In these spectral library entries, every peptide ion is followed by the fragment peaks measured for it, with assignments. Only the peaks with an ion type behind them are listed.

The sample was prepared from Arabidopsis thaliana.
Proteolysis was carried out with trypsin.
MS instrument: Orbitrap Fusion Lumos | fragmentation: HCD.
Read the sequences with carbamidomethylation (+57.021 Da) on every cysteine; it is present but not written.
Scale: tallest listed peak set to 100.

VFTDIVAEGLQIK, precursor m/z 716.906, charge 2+
120.081   84 (imm. F)
129.102   18 (y1-H2O)
130.086   5 (y1-NH3)
147.112   6 (y1)
185.164   5 (IV-CO internal)
201.122   12 (DI-CO internal)
213.159   7 (IV internal)
217.081   14 (TD internal)
219.148   100 (a2)
229.118   8 (DI internal)
242.151   7 (LQ internal)
247.143   51 (b2)
249.122   9 (FT internal)
260.196   16 (y2)
299.170   19 (GLQ internal)
330.167   21 (TDI internal)
346.138   9 (FTD-H2O internal)
348.189   6 (b3)
364.150   24 (FTD internal)
370.243   19 (y3-H2O)
371.230   14 (y3-NH3)
388.254   19 (y3)
428.215   5 (EGLQ internal)
429.235   15 (TDIV internal)
445.209   14 (b4-H2O)
463.215   25 (b4)
548.306   16 (a5)
558.366   37 (y5)
576.303   7 (b5)
657.362   15 (b6-H2O)
670.383   7 (y6-NH3)
687.408   26 (y6)
758.440   99 (y7)
857.509   93 (y8)
970.591   23 (y9)
1085.602   29 (y10)
1186.662   61 (y11)
Probability correct: 99%

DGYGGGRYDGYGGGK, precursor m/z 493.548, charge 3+
129.103   15 (y1-H2O)
130.086   5 (y1-NH3)
131.082   6 (y3++)
136.076   97 (imm. Y)
145.061   4 (a2)
147.113   7 (y1)
173.055   5 (b2)
186.124   2 (y2-H2O)
193.097   7 (GY-CO internal)
204.134   8 (y2)
221.091   2 (GY internal)
251.103   7 (YD-CO internal)
261.155   8 (y3)
279.096   2 (YD internal)
318.177   10 (y4)
538.263   10 (y6)
543.753   21 (y11++)
563.256   5 (y12-H2O++)
563.753   5 (y12-NH3++)
572.263   100 (y12++)
653.283   2 (y7)
653.797   14 (y13++)
663.280   1 (b7)
798.347   4 (y8-H2O)
816.352   4 (y8)
826.347   9 (b8)
998.398   2 (b10)
Probability correct: 99%